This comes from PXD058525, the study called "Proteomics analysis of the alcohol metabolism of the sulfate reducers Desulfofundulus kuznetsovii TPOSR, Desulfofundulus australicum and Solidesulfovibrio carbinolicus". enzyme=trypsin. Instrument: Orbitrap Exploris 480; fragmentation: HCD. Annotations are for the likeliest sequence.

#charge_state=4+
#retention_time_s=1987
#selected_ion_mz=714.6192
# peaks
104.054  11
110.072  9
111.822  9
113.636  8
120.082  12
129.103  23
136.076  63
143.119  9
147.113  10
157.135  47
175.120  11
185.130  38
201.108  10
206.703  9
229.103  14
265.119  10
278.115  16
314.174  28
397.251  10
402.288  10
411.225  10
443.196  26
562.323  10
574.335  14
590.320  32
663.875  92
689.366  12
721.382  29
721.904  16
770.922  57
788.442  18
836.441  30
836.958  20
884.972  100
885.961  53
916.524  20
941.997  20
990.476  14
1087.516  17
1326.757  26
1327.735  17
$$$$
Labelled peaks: y1+ 175.120; y3+ 402.288; y5+ 574.335; y6+ 689.366; y7+ 788.442; y8+ 916.524; y12+ 1326.757; y12++ 663.875; y13++ 721.382; y14++ 770.922; y15++ 836.441; y16++ 884.972; y17++ 941.997; b2+ 185.130; b3+ 314.174; b5+ 590.320; b9+ 1087.516; a2+ 157.135; PM-CO internal 201.108; PM internal 229.103; YN internal 278.115; PAEI internal 411.225; PMVD internal 443.196; immonium M 104.054; immonium Y 136.076
Peptide call: ALEYLGYYNPMVDPAEIKVDGDKVR, probability 0.99
Elemental formula: C129H199N31O40S
Intensity explained: 76%
Bond coverage: 15 of 24
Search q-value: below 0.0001
Protein: Small ribosomal subunit protein bS16 (rpsP, A0A4P6HKZ3)
Protein positions: 33-57
Precursor neutral mass: 2854.448 Da
Order taken from the database: A1-L2, Y4-L5, G6-Y8, P14-I17, G21-D22, K23-V24